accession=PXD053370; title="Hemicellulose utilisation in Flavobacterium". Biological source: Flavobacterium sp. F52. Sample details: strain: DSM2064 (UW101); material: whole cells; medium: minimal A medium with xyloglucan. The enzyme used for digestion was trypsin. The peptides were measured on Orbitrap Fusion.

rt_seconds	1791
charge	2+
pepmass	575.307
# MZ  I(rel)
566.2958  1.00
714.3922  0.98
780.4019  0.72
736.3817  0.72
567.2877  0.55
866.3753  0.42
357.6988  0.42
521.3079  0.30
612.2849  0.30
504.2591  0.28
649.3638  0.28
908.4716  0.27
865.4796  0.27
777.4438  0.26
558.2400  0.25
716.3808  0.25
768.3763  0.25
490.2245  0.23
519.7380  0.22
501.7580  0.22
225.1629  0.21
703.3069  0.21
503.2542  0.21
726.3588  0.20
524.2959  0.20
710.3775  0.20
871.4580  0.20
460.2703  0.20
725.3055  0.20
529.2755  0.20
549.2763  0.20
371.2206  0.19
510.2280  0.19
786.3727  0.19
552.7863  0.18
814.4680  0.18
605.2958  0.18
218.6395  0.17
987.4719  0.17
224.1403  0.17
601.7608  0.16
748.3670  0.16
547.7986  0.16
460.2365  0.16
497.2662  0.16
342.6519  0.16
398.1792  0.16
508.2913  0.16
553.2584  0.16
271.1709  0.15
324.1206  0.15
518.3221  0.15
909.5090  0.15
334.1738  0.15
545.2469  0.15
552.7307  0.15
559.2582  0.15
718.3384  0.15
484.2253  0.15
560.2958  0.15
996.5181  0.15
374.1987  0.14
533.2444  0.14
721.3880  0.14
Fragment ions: 566.30 (precursor-18^2+), 780.40 (y6), 521.31 (y4), 612.28 (b5-17), 649.36 (y5), 908.47 (y7), 871.46 (b7-18), 224.14 (b2-18), 484.23 (b4-17)
Possible peptides:
1. QIQMQIFNK | 99%
Explained intensity: 22%
Cleavages seen: 4 of 8
Neutral mass: 1148.599 Da
Order not fixed by the main ion series: Q1-I2, I6-K9